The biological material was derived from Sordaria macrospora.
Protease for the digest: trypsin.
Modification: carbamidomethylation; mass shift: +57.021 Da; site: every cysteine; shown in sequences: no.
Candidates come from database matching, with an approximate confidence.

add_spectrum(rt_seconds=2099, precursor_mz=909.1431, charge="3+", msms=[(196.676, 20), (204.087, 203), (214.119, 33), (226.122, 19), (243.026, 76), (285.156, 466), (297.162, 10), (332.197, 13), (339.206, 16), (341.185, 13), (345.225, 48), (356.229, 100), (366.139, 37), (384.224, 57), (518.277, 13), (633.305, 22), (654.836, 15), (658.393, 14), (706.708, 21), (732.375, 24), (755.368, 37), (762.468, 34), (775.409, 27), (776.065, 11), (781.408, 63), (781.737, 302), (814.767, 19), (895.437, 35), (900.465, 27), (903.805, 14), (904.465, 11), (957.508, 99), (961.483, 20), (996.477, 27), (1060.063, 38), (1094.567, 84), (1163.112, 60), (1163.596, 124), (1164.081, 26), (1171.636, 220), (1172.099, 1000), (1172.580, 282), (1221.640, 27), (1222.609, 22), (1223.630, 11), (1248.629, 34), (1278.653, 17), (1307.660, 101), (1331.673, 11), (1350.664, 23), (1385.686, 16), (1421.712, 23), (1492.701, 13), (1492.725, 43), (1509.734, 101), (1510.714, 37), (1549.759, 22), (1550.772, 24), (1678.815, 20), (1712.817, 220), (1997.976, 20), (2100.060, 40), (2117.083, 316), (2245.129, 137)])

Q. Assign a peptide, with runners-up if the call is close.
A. AVNVPGAPVNKEQAQQHGNQALEGLR
Certainty: 99%

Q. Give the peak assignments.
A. b3+ at 285.16 | y3+ at 345.23 | a4+ at 356.23 | b4+ at 384.22 | y6+ at 658.39 | y14++ at 775.41 | y16-NH3++ at 895.44 | b18-H2O++ at 904.47 | y9+ at 957.51 | b19-H2O++ at 961.48 | y10+ at 1094.57 | y11+ at 1222.61 | y12+ at 1350.66 | y13+ at 1421.71 | y14+ at 1549.76 | y14+ 13C at 1550.77 | y15+ at 1678.82 | y19-NH3+ at 2100.06 | y19+ at 2117.08 | y21+ at 2245.13